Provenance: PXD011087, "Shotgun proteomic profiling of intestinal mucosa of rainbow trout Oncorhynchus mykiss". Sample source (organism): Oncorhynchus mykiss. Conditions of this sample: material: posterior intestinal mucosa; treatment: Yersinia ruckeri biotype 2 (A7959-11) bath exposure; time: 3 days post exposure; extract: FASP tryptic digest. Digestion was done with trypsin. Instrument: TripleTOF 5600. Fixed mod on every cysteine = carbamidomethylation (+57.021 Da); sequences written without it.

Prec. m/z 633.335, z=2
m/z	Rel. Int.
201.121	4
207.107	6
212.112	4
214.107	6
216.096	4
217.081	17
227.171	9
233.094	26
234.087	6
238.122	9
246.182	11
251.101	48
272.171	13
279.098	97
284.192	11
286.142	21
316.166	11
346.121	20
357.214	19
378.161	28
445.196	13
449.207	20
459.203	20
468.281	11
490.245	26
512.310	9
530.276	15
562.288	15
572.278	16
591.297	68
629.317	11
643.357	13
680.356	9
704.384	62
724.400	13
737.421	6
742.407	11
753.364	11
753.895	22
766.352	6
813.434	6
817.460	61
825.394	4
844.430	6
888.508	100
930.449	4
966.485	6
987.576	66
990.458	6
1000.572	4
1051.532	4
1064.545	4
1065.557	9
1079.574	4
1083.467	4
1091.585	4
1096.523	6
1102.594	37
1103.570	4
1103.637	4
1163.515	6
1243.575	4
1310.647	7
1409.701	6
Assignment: YDVALITDEVK
Confidence: 0.99
Molecular formula: C57H92N12O20 | Residues the ladder does not order: D8-E9, V10-K11
Labelled peaks: 217.081 int. TD | 246.182 y2 | 251.101 a2 | 279.098 b2 | 286.142 int. DVA | 357.214 y3-H2O | 378.161 b3 | 445.196 int. TDEV | 449.207 b4 | 490.245 y4 | 562.288 b5 | 591.297 y5 | 704.384 y6 | 817.460 y7 | 888.508 y8 | 987.576 y9 | 1102.594 y10